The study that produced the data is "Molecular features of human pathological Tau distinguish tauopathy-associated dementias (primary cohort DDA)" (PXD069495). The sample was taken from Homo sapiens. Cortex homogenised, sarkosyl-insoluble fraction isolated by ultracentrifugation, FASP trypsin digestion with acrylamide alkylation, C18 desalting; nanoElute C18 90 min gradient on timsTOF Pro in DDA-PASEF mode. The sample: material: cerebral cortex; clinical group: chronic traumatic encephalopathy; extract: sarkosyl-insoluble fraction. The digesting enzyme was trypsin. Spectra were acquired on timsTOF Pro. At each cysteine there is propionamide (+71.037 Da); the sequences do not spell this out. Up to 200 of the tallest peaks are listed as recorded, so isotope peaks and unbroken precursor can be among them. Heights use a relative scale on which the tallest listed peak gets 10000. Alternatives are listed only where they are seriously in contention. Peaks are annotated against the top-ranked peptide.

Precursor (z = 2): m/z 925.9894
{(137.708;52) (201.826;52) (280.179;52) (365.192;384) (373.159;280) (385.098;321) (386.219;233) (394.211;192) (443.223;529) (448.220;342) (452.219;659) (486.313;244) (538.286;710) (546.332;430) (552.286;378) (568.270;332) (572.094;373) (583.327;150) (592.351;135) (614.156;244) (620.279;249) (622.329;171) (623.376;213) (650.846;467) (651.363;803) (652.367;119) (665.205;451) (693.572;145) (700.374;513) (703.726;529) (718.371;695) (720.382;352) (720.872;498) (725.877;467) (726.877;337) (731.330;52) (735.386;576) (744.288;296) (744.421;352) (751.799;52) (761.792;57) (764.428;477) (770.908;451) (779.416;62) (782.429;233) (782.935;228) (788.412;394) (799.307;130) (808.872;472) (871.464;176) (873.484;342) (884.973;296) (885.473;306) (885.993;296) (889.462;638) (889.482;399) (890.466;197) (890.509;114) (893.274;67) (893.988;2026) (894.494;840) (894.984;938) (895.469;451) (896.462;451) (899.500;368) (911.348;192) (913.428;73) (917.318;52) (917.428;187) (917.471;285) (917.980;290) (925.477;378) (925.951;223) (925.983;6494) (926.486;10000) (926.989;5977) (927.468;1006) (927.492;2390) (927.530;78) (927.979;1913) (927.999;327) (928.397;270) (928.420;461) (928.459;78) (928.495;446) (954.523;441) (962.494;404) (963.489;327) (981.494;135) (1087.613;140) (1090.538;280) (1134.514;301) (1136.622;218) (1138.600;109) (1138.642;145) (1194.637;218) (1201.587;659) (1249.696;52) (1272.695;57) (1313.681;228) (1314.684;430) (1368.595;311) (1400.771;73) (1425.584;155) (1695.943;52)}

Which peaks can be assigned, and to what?
365.192 = y3; 452.219 = y4; 622.329 = y6; 962.494 = y10; 1313.681 = y13; 725.877 = y14^2; 782.429 = y15^2; 538.286 = b4; 651.363 = b5; 788.412 = b6; 889.462 = b7; 650.846 = b12^2; 700.374 = b13^2; 779.416 = b15^2; 1249.696 = y13-CH4SO; 871.464 = b7-H2O; 893.988 = prec-CH4SO^2; 917.471 = prec-NH3^2; 925.983 = prec^2; 652.367 = b5 M+1; 782.935 = y15^2 M+1; 890.466 = b7 M+1; 894.494 = prec-CH4SO^2 M+1; 917.980 = prec-NH3^2 M+1; 926.486 = prec^2 M+1; 926.989 = prec^2 M+2; 927.492 = prec^2 M+3; 963.489 = y10 M+1

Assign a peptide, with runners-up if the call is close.
CIIHLHTPATAAVSAM[Oxidation]K, secure

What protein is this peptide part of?
Beta-adducin (ADD2, P35612), residues 224 to 240.

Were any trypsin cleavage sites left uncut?
No.

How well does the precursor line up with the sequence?
Expected m/z 925.9844; deviation +5.4 ppm.